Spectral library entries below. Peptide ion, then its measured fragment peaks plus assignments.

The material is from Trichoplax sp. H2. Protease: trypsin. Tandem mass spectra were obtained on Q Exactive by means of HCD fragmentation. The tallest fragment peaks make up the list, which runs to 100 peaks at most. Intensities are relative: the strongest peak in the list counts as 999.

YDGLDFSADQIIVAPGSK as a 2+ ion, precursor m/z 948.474
m/z 136.075: 118 <Y immonium>
m/z 201.123: 112
m/z 204.087: 78
m/z 235.105: 76
m/z 279.097: 155 <b2>
m/z 286.140: 94 <DGL internal>
m/z 304.971: 86
m/z 307.142: 96
m/z 336.118: 337 <b3>
m/z 346.088: 360
m/z 388.218: 999 <y4>
m/z 393.681: 76
m/z 401.159: 72
m/z 421.204: 90
m/z 457.118: 91
m/z 459.255: 594 <y5>
m/z 475.131: 572
m/z 495.206: 120
m/z 556.183: 96
m/z 558.327: 308 <y6>
m/z 574.201: 679
m/z 582.237: 96
m/z 639.262: 274
m/z 645.237: 763
m/z 671.413: 108 <y7>
m/z 716.271: 453
m/z 754.285: 343
m/z 829.359: 85
m/z 869.317: 119
m/z 968.377: 470
m/z 1067.452: 628
m/z 1098.622: 144 <y11>
m/z 1130.728: 88
m/z 1180.529: 327
m/z 1185.636: 176 <y12>
m/z 1251.569: 161
m/z 1322.592: 151
m/z 1438.072: 98
m/z 1447.725: 136 <y14>
Probability correct: 0.99

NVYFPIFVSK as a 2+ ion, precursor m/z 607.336
m/z 84.081: 23 <K-NH3 immonium>
m/z 86.097: 191 <L/I immonium>
m/z 87.044: 126
m/z 87.056: 18 <a1>
m/z 88.040: 23
m/z 89.060: 848
m/z 96.758: 29
m/z 117.091: 20
m/z 120.081: 66 <F immonium>
m/z 127.086: 22
m/z 129.102: 33 <y1-H2O>
m/z 130.086: 23 <y1-NH3>
m/z 131.070: 59
m/z 133.086: 999
m/z 136.076: 111 <Y immonium>
m/z 141.102: 27
m/z 147.113: 31 <y1>
m/z 169.097: 23
m/z 171.149: 19
m/z 173.128: 97
m/z 175.097: 45
m/z 177.112: 287
m/z 186.123: 201 <a2>
m/z 201.123: 28
m/z 211.144: 17
m/z 214.118: 58 <b2>
m/z 221.138: 53
m/z 265.163: 25
m/z 283.143: 16
m/z 309.189: 10
m/z 358.211: 22 <FPI internal>
m/z 377.181: 21 <b3>
m/z 480.277: 16 <y4>
m/z 591.356: 38
m/z 656.398: 35
m/z 690.419: 50 <y6>
m/z 733.381: 21
m/z 810.374: 17
m/z 1000.540: 30 <y8>
Probability correct: 0.99

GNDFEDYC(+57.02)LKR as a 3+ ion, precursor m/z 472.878
m/z 69.071: 44
m/z 70.066: 182
m/z 72.081: 164
m/z 74.061: 100
m/z 84.045: 88 <E-H2O immonium>
m/z 84.081: 142 <K-NH3 immonium>
m/z 86.097: 999 <L/I immonium>
m/z 87.056: 27 <N immonium>
m/z 88.040: 46 <D immonium>
m/z 96.758: 60
m/z 101.071: 65
m/z 102.055: 62 <E immonium>
m/z 110.071: 86
m/z 112.087: 13 <R-NH3 immonium>
m/z 115.050: 30
m/z 115.087: 34
m/z 120.081: 317 <F immonium>
m/z 127.050: 54
m/z 129.102: 262
m/z 130.086: 88
m/z 131.118: 121
m/z 133.043: 75 <C(cam) immonium>
m/z 136.075: 192 <Y immonium>
m/z 141.066: 13
m/z 147.112: 82
m/z 155.045: 45 <b2-NH3>
m/z 155.118: 15
m/z 157.060: 35
m/z 157.097: 18
m/z 158.092: 14 <y1-NH3>
m/z 159.076: 14
m/z 161.037: 33
m/z 172.071: 45 <b2>
m/z 173.128: 138
m/z 175.119: 234 <y1>
m/z 185.056: 37
m/z 185.092: 35
m/z 187.143: 15
m/z 193.097: 97
m/z 197.128: 18
m/z 199.180: 30
m/z 200.103: 31
m/z 201.123: 63
m/z 202.082: 141
m/z 203.102: 38
m/z 207.124: 13
m/z 213.086: 14
m/z 215.139: 13
m/z 225.123: 44
m/z 227.175: 17
m/z 229.100: 29
m/z 231.112: 50
m/z 233.164: 13
m/z 235.108: 67
m/z 240.133: 13
m/z 242.149: 69
m/z 244.093: 13
m/z 244.165: 16
m/z 246.126: 195
m/z 249.122: 64
m/z 255.145: 35
m/z 258.143: 18
m/z 270.143: 39
m/z 272.170: 16
m/z 274.121: 16
m/z 274.187: 39
m/z 276.162: 36
m/z 315.165: 33
m/z 355.231: 16
m/z 370.198: 31 <y5 2+>
m/z 380.683: 17
m/z 389.147: 28
m/z 389.246: 42
m/z 407.724: 46
m/z 416.295: 32 <y3>
m/z 427.710: 17 <y6 2+>
m/z 432.254: 39
m/z 437.248: 73
m/z 443.728: 50
m/z 483.227: 82 <y7-H2O 2+>
m/z 492.251: 48
m/z 499.293: 32
m/z 502.325: 54
m/z 545.338: 37
m/z 566.295: 14
m/z 567.295: 18
m/z 576.326: 44 <y4>
m/z 589.364: 46
m/z 602.326: 36
m/z 612.377: 18
m/z 613.358: 13
m/z 625.277: 18
m/z 630.380: 15
m/z 667.332: 18
m/z 668.336: 32
m/z 704.392: 159
m/z 724.349: 14
m/z 743.456: 14
m/z 744.444: 14
m/z 815.419: 14
Probability correct: 0.99